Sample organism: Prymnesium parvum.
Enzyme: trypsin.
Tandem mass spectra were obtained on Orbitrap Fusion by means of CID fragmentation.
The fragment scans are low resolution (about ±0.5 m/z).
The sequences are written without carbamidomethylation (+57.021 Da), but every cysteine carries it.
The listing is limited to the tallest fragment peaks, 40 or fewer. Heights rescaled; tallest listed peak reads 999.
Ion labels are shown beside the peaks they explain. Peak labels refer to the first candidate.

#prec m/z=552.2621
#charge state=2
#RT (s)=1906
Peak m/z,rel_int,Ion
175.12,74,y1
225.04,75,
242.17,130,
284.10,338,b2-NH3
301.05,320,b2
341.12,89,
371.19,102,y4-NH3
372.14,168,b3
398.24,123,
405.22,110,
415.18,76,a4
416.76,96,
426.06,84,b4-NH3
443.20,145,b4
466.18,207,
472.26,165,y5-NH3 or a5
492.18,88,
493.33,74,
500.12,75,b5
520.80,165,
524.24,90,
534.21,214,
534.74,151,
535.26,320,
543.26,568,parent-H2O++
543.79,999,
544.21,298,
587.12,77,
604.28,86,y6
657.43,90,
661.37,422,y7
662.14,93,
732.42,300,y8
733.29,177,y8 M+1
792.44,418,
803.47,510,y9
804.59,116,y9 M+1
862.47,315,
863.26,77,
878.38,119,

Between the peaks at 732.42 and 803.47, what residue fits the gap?
A gap of 71.05 fits alanine (A), residue mass 71.04.

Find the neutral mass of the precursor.
Computed: 1102.510 Da. Method: (m/z − 1.00728) × 2.

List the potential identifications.
WNAAGDTAAAR, almost certain, 99%

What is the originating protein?
C2 NT-type domain-containing protein (AB1Y20_010428, A0AB34IRX6), residues 502 to 512.

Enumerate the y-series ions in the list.
y1, y6, y7, y8 and y9.

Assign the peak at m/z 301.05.
Peak m/z 301.05 -> b2: the first 2 residues (WN), charge 1+.